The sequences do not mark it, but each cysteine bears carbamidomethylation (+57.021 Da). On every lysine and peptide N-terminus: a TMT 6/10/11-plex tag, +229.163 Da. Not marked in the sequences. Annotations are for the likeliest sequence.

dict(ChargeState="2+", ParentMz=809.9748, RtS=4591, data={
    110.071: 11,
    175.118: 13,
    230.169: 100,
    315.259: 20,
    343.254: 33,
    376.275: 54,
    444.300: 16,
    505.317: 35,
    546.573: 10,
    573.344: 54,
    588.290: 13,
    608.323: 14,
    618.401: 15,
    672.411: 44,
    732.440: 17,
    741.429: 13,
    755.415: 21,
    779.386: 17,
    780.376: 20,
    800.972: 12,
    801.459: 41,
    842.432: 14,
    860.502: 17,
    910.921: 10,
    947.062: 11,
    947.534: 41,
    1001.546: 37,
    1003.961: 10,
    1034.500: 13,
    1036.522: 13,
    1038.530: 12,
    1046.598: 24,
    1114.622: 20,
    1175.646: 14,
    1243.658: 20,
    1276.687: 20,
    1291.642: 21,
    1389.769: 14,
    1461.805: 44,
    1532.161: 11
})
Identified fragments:
y1 +K	376.275
y2 +E	505.317
y3 +I	618.401
y4 +N	732.440
y5 +Q	860.502
y6 +S	947.534
y7 +V	1046.598
y8 +E	1175.646
y9 +T	1276.687
b1 +L	343.254
b2 +T	444.300
b3 +E	573.344
b4 +V	672.411
b7 +SQN	1001.546
b8 +I	1114.622
b9 +E	1243.658
b5-H2O	741.429
a1	315.259
precursor-H2O^2	800.972
precursor-NH3^2	801.459
intact tag	230.169
Assignment: LTEVSQNIEK
Certainty: high
Other possibilities: none
PTMs: only the fixed ones
Formula: C65[13C]8H125N15[15N]2O23
Precursor mass error: +0.4 ppm
Bond coverage: 9 of 9
Source protein: Formin binding protein 1 (FNBP1, A0ABI7YEJ4)
Organism: Felis catus
Stretches of unproven order: none

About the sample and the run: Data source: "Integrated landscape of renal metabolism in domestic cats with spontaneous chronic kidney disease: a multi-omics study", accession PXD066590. Origin (species): Felis catus. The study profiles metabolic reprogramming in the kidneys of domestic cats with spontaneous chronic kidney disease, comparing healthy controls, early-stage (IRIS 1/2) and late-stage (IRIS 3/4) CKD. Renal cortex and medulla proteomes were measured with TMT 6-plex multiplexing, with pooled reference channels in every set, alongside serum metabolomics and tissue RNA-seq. The sample: material: kidney cortex. Peptides were produced with trypsin as the protease. Instrument | Orbitrap Fusion Lumos.